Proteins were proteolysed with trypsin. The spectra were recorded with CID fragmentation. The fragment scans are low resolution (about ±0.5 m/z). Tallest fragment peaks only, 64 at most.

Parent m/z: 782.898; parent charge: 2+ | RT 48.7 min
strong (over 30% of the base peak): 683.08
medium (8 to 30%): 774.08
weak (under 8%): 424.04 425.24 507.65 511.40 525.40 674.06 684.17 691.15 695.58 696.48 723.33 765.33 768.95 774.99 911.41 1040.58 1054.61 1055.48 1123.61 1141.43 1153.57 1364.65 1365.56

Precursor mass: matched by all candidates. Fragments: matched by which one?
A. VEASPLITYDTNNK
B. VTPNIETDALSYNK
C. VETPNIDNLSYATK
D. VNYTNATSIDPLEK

VTPNIETDALSYNK (B). Count of matched b and y ions: 0 for A, 11 for B, 2 for C and 0 for D.

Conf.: confident
Fragment matches: 511.40 (y(4)); 695.58 (y(6) +AL); 1040.58 (y(9) +ETD); 683.08 (y(12)++ +PNI); 1054.61 (b(10)); 674.06 (y(12)-H2O++); 774.08 (precursor-H2O++)